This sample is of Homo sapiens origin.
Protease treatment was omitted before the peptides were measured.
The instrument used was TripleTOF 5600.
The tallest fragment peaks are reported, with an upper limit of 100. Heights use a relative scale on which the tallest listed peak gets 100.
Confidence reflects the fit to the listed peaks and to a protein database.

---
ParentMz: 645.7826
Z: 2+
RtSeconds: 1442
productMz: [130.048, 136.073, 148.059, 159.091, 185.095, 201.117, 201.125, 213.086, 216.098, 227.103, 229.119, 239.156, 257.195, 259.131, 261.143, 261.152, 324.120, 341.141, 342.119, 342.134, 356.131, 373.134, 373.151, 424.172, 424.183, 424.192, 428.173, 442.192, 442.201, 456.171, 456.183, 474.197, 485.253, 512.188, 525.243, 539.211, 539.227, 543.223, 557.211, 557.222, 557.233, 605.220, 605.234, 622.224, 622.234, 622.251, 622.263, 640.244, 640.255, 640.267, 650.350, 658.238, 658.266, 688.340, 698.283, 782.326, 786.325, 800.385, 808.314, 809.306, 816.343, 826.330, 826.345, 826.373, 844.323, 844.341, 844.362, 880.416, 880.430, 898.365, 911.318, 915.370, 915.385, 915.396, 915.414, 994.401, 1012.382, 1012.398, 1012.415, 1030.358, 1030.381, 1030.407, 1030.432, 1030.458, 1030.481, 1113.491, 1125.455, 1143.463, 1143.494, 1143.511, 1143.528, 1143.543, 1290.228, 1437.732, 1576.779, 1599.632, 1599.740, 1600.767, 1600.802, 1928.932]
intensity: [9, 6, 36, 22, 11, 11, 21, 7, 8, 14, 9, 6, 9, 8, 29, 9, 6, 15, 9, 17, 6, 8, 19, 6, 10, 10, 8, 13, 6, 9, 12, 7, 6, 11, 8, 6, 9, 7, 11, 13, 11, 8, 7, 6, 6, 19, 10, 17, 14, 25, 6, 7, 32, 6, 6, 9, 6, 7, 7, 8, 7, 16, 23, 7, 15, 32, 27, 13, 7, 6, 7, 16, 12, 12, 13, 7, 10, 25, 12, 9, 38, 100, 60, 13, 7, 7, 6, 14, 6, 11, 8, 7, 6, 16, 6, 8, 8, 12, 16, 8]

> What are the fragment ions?
- 148.059: y1 +E
- 261.143: y2 +I
- 213.086: b2 +DP
- 342.134: b3 +E
- 456.171: b4 +N
- 557.222: b5 +T
- 658.266: b6 +T
- 844.341: b7 +W
- 915.385: b8 +A
- 1030.407: b9 +D
- 1143.494: b10 +I
- 130.048: y1-H2O
- 324.120: b3-H2O
- 539.211: b5-H2O
- 640.255: b6-H2O
- 826.330: b7-H2O
- 898.365: b8-NH3
- 1012.398: b9-H2O
- 185.095: a2
- 428.173: a4
- 373.151: WAD internal
- 442.192: PENT internal
- 474.197: TWAD internal
- 159.091: imm. W

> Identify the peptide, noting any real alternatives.
DPENTTWADIE
Probability: 98%
Not ruled out: none found

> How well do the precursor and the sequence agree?
Since the calculated m/z is 645.7779, the error works out to +7.3 ppm.